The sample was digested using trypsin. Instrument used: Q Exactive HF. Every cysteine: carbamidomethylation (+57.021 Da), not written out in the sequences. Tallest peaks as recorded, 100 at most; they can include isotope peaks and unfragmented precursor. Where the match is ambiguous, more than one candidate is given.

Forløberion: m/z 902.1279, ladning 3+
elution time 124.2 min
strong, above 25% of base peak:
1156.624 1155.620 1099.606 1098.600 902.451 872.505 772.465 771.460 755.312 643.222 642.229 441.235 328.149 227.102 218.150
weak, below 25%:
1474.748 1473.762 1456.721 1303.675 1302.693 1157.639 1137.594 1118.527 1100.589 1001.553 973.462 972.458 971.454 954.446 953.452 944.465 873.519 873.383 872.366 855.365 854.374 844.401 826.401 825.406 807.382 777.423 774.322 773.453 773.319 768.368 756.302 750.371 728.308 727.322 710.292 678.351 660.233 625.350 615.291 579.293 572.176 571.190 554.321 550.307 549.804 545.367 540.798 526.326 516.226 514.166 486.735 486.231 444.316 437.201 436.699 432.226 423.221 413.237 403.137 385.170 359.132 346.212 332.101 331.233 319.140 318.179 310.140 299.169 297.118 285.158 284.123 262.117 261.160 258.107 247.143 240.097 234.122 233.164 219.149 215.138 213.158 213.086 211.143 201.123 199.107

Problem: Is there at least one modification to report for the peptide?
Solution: No modifications to list.

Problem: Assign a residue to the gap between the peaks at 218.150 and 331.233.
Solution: A residue mass of 113.084, that of leucine or isoleucine (L/I), matches the observed gap of 113.083.

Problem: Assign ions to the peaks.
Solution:
218.150	y2
331.233	y3
444.316	y4
545.367	y5
771.460	y7
872.505	y8
1001.553	y9
1098.600	y10
549.804	y10^2
1155.620	y11
1302.693	y12
1473.762	y14
258.107	b2
660.233	b6
773.319	b7
971.454	b9
1118.527	b10
201.123	y2-NH3
540.798	y10-H2O^2
1456.721	y14-NH3
240.097	b2-H2O
297.118	b3-H2O
571.190	b5-H2O
572.176	b5-NH3
642.229	b6-H2O
755.312	b7-H2O
756.302	b7-NH3
854.374	b8-H2O
855.365	b8-NH3
953.452	b9-H2O
199.107	internal TP
213.158	internal LV
215.138	internal TL
219.149	internal VF-CO
227.102	internal PE
233.164	internal FL-CO
234.122	internal NF-CO
247.143	internal VF
261.160	internal FL
262.117	internal NF
284.123	internal GPE
299.169	internal NAL
310.140	internal PET-H2O
318.179	internal FLG
319.140	internal GNF
328.149	internal PET
332.101	internal GCN
346.212	internal VVF
385.170	internal GPET
403.137	internal GCNA
432.226	internal FLGN
441.235	internal PETL
625.350	internal PETLIA
550.307	y10^2 M+1
772.465	y7 M+1
774.322	b7 M+1
972.458	b9 M+1
973.462	b9 M+2
1099.606	y10 M+1
1156.624	y11 M+1

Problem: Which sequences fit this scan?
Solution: EQGCNALVVFLGNFGPETPETLIAK, confident